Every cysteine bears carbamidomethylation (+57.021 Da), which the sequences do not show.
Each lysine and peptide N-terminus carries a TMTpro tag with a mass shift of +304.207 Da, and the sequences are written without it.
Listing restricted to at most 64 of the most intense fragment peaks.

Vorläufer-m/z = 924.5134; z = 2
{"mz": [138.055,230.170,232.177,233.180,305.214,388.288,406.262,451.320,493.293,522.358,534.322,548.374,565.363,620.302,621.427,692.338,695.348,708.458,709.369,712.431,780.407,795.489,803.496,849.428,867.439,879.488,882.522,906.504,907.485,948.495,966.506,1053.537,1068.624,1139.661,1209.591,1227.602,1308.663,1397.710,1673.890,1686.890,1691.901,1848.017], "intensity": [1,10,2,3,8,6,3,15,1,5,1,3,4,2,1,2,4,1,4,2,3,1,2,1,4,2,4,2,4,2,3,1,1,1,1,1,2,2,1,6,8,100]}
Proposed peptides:
* TSSEASVSSSVAK	99%
Mods: only the fixed ones
Calculated monoisotopic mass: 1847.0133 Da
Precursor error: -0.6 ppm
Bonds covered: 11 of 12
Neutral mass: 1847.012 Da
Stretches of unproven order: S3-E4
Fragment matches: {"1848.017": "prec", "451.320": "y1", "305.214": "intact tag", "522.358": "y2", "709.369": "b4", "882.522": "y6", "867.439": "b6", "780.407": "b5", "406.262": "b1", "966.506": "b7", "948.495": "b7-18", "1308.663": "b11-18", "1397.710": "b12", "1209.591": "b10-18", "1139.661": "y9", "1053.537": "b8", "1068.624": "y8", "708.458": "y4", "795.489": "y5", "849.428": "b6-18", "1227.602": "b10", "621.427": "y3", "493.293": "b2"}

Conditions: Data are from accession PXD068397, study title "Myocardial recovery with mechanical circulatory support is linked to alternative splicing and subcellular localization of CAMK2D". Material from Homo sapiens was analysed. enzyme=trypsin. The measurements were made on Q Exactive HF-X. Charge deconvolution was applied to those fragments whose charge was readable.